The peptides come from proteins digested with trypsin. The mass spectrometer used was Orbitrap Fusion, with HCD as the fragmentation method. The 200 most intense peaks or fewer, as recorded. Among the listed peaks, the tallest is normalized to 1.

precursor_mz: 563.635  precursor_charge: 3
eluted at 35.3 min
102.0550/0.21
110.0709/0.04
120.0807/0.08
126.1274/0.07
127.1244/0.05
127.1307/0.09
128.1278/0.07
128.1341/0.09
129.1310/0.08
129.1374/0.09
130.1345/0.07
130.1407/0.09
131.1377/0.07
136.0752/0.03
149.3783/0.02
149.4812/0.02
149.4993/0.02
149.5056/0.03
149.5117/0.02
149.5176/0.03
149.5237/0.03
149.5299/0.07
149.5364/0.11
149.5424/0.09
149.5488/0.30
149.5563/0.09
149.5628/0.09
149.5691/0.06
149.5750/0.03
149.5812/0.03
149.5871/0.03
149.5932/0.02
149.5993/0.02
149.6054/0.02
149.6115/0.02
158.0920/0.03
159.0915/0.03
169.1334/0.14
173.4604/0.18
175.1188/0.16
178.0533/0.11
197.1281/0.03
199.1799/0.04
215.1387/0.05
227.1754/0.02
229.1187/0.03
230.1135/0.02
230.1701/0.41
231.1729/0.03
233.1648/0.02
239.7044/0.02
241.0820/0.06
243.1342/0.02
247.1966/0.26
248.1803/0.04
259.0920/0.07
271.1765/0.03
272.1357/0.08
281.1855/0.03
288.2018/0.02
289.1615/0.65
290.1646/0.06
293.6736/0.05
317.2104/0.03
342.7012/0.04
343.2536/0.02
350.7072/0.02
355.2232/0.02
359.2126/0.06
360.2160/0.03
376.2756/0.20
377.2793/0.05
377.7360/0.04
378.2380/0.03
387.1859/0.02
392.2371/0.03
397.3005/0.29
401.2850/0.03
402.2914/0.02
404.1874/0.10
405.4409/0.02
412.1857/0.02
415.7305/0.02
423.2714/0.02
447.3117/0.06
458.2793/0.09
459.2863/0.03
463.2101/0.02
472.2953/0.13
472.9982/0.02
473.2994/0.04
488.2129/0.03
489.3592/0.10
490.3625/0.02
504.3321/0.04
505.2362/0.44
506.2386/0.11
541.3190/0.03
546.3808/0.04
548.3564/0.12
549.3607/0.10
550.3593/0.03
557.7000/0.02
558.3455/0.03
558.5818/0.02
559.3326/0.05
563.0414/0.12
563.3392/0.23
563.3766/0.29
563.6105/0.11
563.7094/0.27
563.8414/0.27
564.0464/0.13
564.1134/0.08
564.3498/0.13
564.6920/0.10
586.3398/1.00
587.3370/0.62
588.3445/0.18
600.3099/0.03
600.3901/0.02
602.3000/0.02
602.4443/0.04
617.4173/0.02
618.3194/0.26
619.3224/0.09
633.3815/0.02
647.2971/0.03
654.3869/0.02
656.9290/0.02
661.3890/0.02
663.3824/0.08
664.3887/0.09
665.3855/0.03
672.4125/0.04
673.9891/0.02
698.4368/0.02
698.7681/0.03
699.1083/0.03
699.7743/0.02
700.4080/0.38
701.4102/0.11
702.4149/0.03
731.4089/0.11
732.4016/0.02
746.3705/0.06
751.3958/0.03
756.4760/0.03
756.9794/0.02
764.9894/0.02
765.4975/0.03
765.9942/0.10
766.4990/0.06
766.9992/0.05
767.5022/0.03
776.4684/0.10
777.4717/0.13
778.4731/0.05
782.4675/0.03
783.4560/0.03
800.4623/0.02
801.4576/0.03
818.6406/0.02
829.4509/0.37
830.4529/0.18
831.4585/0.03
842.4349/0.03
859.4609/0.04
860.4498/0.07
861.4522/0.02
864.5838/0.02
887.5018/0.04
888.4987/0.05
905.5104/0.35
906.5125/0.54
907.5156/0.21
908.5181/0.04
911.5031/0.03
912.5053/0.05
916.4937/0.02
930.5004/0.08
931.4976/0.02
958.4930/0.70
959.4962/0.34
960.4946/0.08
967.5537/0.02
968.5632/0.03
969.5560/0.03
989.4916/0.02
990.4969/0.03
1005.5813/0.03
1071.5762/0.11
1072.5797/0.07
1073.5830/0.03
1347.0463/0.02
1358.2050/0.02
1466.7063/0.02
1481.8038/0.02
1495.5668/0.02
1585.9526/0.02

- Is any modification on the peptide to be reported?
  Yes, specifically a TMT 6/10/11-plex tag on the N-terminus and deamidation on N10.

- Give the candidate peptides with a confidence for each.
  #1 (tmt)-LDELEELLTN(deam)NR 0.99

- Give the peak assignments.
  102.0550 -> E immonium; 126.1274 -> reporter; 127.1244 -> reporter; 127.1307 -> reporter; 128.1278 -> reporter; 128.1341 -> reporter; 129.1310 -> reporter; 129.1374 -> reporter; 130.1345 -> reporter; 130.1407 -> reporter; 131.1377 -> reporter; 158.0920 -> y1-17; 175.1188 -> y1; 230.1701 -> intact tag; 231.1729 -> intact tag isotope; 272.1357 -> y2-17; 289.1615 -> y2; 290.1646 -> y2 isotope; 343.2536 -> b1; 404.1874 -> y3; 458.2793 -> b2; 459.2863 -> b2 isotope; 488.2129 -> y4-17; 505.2362 -> y4; 506.2386 -> y4 isotope; 559.3326 -> a3; 600.3099 -> y5-18; 618.3194 -> y5; 619.3224 -> y5 isotope; 672.4125 -> a4; 700.4080 -> b4; 701.4102 -> b4 isotope; 702.4149 -> b4 2nd isotope; 731.4089 -> y6; 801.4576 -> a5; 829.4509 -> b5; 830.4529 -> b5 isotope; 831.4585 -> b5 2nd isotope; 842.4349 -> y7-18; 860.4498 -> y7; 861.4522 -> y7 isotope; 930.5004 -> a6; 931.4976 -> a6 isotope; 958.4930 -> b6; 959.4962 -> b6 isotope; 960.4946 -> b6 2nd isotope; 989.4916 -> y8; 1071.5762 -> b7; 1072.5797 -> b7 isotope; 1073.5830 -> b7 2nd isotope

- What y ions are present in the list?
  y1, y2, y3, y4, y5, y6, y7 and y8.

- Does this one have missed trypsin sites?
  It has none.